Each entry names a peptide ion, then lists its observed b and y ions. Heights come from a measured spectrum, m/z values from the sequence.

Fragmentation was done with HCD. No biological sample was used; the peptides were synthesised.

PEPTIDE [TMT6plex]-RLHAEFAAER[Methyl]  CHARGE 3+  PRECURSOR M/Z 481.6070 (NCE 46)
[189.135,999] = y1,[193.639,210] = b1^2,[250.181,10] = b2^2
[318.177,60] = y2,[318.711,250] = b3^2,[354.229,110] = b4^2
[386.271,130] = b1,[389.214,170] = y3,[418.751,579] = b5^2
[460.251,280] = y4,[472.733,30] = y8^2,[492.285,220] = b6^2
[499.355,70] = b2,[527.803,80] = b7^2,[563.322,20] = b8^2
[607.320,260] = y5,[636.414,30] = b3,[736.362,170] = y6
[807.400,170] = y7,[836.494,50] = b5,[944.458,40] = y8

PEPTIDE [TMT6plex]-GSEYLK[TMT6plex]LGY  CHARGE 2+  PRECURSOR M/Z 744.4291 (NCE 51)
[182.081,20] = y1,[287.192,200] = b1,[374.224,320] = b2
[503.266,999] = b3,[666.330,390] = b4,[709.445,20] = y4
[779.414,80] = b5

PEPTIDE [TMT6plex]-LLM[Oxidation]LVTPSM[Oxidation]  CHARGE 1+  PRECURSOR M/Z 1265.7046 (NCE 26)
[343.254,20] = b1,[350.138,30] = y3,[451.186,30] = y4
[456.338,50] = b2,[603.374,70] = b3,[716.458,170] = b4
[810.374,10] = y7,[815.526,559] = b5,[916.574,999] = b6
[923.458,10] = y8,[1100.659,80] = b8

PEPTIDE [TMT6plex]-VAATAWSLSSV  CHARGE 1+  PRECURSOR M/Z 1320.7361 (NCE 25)
[329.239,190] = b1,[400.276,200] = b2,[471.313,290] = b3
[492.266,10] = y5,[572.361,420] = b4,[643.398,979] = b5
[678.346,30] = y6,[749.383,20] = y7,[829.477,999] = b6
[850.430,20] = y8,[916.509,769] = b7,[921.468,10] = y9
[992.505,40] = y10,[1029.593,729] = b8,[1116.625,699] = b9
[1203.657,260] = b10

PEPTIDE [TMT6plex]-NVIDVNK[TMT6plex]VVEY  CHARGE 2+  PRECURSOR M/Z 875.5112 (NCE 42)
[344.213,789] = b1,[443.282,529] = b2,[556.366,220] = b3
[621.385,290] = b7^2,[654.374,40] = y9^2,[670.919,150] = b8^2
[671.393,999] = b4,[720.453,60] = b9^2,[770.461,220] = b5
[784.974,30] = b10^2,[884.504,290] = b6,[980.561,70] = y6
[1079.630,60] = y7,[1194.657,40] = y8,[1307.741,40] = y9

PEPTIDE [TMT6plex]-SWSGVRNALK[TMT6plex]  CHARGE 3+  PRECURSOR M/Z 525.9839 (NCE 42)
[317.202,300] = b1,[376.276,999] = y1,[415.774,80] = y5^2
[451.756,230] = b6^2,[489.360,470] = y2,[493.819,90] = y7^2
[503.282,150] = b2,[508.777,140] = b7^2,[537.335,100] = y8^2
[544.296,130] = b8^2,[560.397,270] = y3,[590.314,190] = b3
[600.838,110] = b9^2,[630.375,160] = y9^2,[647.335,669] = b4
[674.440,330] = y4,[746.403,220] = b5,[902.505,50] = b6

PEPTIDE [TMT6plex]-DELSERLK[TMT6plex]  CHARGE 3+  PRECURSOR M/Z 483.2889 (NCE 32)
[245.184,50] = y2^2,[323.234,656] = y3^2,[345.197,454] = b1
[376.276,989] = y1,[387.755,91] = y4^2,[431.271,71] = y5^2
[474.240,807] = b2,[480.253,706] = b6^2,[487.813,999] = y6^2
[489.360,827] = y2,[536.795,91] = b7^2,[552.335,868] = y7^2
[587.324,535] = b3,[674.356,404] = b4,[803.398,353] = b5

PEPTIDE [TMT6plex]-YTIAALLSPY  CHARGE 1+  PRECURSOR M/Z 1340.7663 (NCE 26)
[393.234,10] = b1,[494.281,30] = b2,[607.365,80] = b3
[678.402,130] = b4,[749.440,240] = b5,[862.524,490] = b6
[975.608,689] = b7,[1062.640,999] = b8

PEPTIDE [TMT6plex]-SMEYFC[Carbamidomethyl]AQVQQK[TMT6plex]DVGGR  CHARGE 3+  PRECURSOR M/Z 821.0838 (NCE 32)
[175.119,100] = y1,[232.140,20] = y2,[289.162,120] = y3
[317.202,140] = b1,[388.230,999] = y4,[430.761,20] = y6^2
[448.243,80] = b2,[494.790,40] = y7^2,[503.257,80] = y5
[558.820,70] = y8^2,[577.285,210] = b3,[608.354,50] = y9^2
[672.383,40] = y10^2,[707.902,60] = y11^2,[740.349,200] = b4
[787.917,60] = y12^2,[860.515,30] = y6,[861.451,70] = y13^2
[887.417,170] = b5,[942.983,110] = y14^2,[979.997,30] = b12^2
[988.574,40] = y7,[1007.504,30] = y15^2,[1037.510,470] = b13^2
[1047.448,80] = b6,[1073.025,80] = y16^2,[1087.045,30] = b14^2
[1115.555,20] = b15^2,[1118.485,70] = b7,[1144.066,90] = b16^2
[1215.701,40] = y9,[1246.543,50] = b8,[1343.759,20] = y10
[1345.612,30] = b9,[1414.796,10] = y11,[1473.670,20] = b10

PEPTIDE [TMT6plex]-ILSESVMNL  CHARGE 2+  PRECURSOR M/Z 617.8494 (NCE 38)
[132.102,50] = y1,[246.145,190] = y2,[343.254,260] = b1
[377.185,30] = y3,[456.338,240] = b2,[543.370,170] = b3
[672.413,410] = b4,[759.445,999] = b5,[858.513,440] = b6
[989.554,120] = b7,[1103.597,20] = b8

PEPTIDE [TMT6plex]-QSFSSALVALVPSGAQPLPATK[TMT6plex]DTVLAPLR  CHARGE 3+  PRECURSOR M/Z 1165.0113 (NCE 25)
[175.119,30] = y1,[358.229,40] = b1,[385.256,70] = y3
[456.293,40] = y4,[569.377,30] = y5,[592.329,40] = b3
[755.961,150] = y12^2,[766.393,40] = b5,[769.493,150] = y7
[837.430,100] = b6,[861.030,330] = y14^2,[925.059,70] = y15^2
[950.514,150] = b7,[960.578,40] = y16^2,[989.088,40] = y17^2
[1049.583,170] = b8,[1081.131,999] = y19^2,[1120.620,180] = b9
[1130.665,190] = y20^2,[1187.207,130] = y21^2,[1222.726,210] = y22^2
[1233.704,230] = b10,[1272.260,100] = y23^2,[1328.802,80] = y24^2
[1332.772,679] = b11,[1362.771,160] = b23^2,[1451.352,40] = y27^2
[1462.828,70] = b25^2,[1510.915,130] = y12,[1554.889,50] = b27^2
[1568.403,40] = y29^2,[1721.052,150] = y14,[1772.974,40] = b16

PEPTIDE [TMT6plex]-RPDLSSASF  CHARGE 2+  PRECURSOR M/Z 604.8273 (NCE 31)
[166.086,608] = y1,[253.118,804] = y2,[324.155,22] = y3
[356.221,109] = b4^2,[386.271,163] = b1,[399.737,141] = b5^2
[443.253,467] = b6^2,[478.772,706] = b7^2,[522.288,999] = b8^2
[598.351,445] = b3,[611.304,54] = y6,[711.435,54] = b4
[798.467,76] = b5,[823.383,76] = y8,[885.499,228] = b6
[956.536,380] = b7,[1043.568,152] = b8

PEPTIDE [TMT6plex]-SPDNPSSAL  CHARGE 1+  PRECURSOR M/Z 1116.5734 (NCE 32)
[317.202,470] = b1,[474.256,170] = y5,[529.282,999] = b3
[588.299,20] = y6,[643.325,619] = b4,[740.378,70] = b5
[800.378,160] = y8,[827.410,130] = b6,[914.442,150] = b7
[985.479,130] = b8